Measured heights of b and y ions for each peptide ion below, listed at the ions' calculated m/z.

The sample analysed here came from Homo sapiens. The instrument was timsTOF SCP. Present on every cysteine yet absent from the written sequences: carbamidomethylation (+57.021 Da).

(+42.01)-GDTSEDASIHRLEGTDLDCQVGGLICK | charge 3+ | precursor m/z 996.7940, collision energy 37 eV
307.143 = 100 (y2)
316.114 = 57 (b3)
403.146 = 35 (b4)
420.228 = 20 (y3)
517.760 = 57 (y9^2+)
532.189 = 60 (b5)
533.312 = 43 (y4)
575.273 = 63 (y10^2+)
590.333 = 73 (y5)
631.815 = 52 (y11^2+)
647.216 = 18 (b6)
647.354 = 21 (y6)
662.810 = 27 (b12^2+)
718.253 = 24 (b7)
727.331 = 78 (b13^2+)
746.423 = 65 (y7)
755.842 = 52 (b14^2+)
805.285 = 20 (b8)
806.366 = 72 (b15^2+)
863.879 = 59 (b16^2+)
874.482 = 93 (y8)
889.427 = 8 (y16^2+)
920.421 = 51 (b17^2+)
967.477 = 42 (y17^2+)
977.935 = 63 (b18^2+)
1034.512 = 22 (y9)
1036.007 = 46 (y18^2+)
1057.950 = 30 (b19^2+)
1121.979 = 44 (b20^2+)
1149.539 = 8 (y10)
1171.583 = 50 (y21^2+)
1200.024 = 60 (b22^2+)
1229.097 = 34 (y22^2+)
1262.623 = 50 (y11)
1535.719 = 8 (y14)

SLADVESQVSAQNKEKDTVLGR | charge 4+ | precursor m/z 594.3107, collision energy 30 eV
387.187 = 60 (b4)
615.298 = 35 (b6)
660.367 = 88 (y6)
723.389 = 94 (y13^2+)
880.469 = 96 (y16^2+)
917.505 = 100 (y8)

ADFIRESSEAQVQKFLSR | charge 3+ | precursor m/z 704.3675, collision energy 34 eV
262.151 = 30 (y2)
375.235 = 23 (y3)
447.224 = 15 (b4)
503.296 = 32 (y8^2+)
518.241 = 34 (b9^2+)
522.303 = 100 (y4)
538.814 = 37 (y9^2+)
553.759 = 41 (b10^2+)
603.325 = 43 (b5)
603.336 = 30 (y10^2+)
617.789 = 56 (b11^2+)
650.398 = 56 (y5)
731.352 = 38 (b13^2+)
732.367 = 20 (b6)
778.457 = 30 (y6)
795.400 = 20 (b14^2+)
819.400 = 32 (b7)
877.525 = 43 (y7)
906.432 = 46 (b8)
1035.474 = 16 (b9)
1106.511 = 16 (b10)

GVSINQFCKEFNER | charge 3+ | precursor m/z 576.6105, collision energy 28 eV
244.129 = 24 (b3)
418.204 = 87 (y3)
491.724 = 59 (y7^2+)
565.258 = 43 (y8^2+)
565.273 = 88 (y4)
629.288 = 49 (y9^2+)
686.309 = 83 (y10^2+)
694.315 = 78 (y5)
742.851 = 45 (y11^2+)
786.367 = 100 (y12^2+)
822.410 = 53 (y6)
982.441 = 37 (y7)

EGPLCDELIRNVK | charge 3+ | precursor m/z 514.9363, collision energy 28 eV
436.272 = 53 (y7^2+)
493.785 = 32 (y8^2+)
516.325 = 12 (y4)
573.800 = 100 (y9^2+)
629.409 = 43 (y5)
630.342 = 45 (y10^2+)
742.493 = 33 (y6)
871.536 = 27 (y7)
986.563 = 12 (y8)
1146.594 = 13 (y9)